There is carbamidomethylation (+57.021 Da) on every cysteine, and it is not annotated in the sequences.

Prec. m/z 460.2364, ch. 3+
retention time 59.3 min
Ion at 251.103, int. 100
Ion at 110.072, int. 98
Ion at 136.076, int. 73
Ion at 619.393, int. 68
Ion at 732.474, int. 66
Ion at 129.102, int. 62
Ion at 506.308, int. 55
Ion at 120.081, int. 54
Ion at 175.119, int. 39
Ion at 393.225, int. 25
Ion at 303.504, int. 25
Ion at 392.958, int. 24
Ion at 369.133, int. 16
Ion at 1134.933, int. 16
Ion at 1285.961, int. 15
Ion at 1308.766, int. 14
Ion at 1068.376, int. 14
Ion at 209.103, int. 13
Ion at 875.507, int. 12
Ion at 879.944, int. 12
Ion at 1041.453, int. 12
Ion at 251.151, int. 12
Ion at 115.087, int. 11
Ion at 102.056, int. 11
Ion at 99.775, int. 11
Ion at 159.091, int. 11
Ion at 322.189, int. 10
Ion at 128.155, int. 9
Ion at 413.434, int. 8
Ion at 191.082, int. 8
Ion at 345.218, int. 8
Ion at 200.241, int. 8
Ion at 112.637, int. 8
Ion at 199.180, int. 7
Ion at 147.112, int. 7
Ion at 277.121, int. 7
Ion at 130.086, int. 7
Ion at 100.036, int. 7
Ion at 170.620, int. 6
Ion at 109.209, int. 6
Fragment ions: 175.119 -> y1, 322.189 -> y2, 393.225 -> y3, 506.308 -> y4, 619.393 -> y5, 732.474 -> y6, 251.103 -> a2, 209.103 -> internal AH, 251.151 -> internal HL, 369.133 -> internal CAH, 110.072 -> Imm-H, 120.081 -> Imm-F, 136.076 -> Imm-Y
First choice: DYCAHLLLAFR (prob. 99%)
Mods: only the fixed ones | Calculated mass: 1377.6863 Da | Share of listed intensity explained: 65% | Bonds covered: 6 of 10 | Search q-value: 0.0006 | Organism: Schistosoma mansoni | Residues the ladder does not order: D1-H5

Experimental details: Sample organism: Schistosoma mansoni. The sample: material: esophageal fragment; time: adult, 45 days after mouse infection. Proteolysis was carried out with trypsin.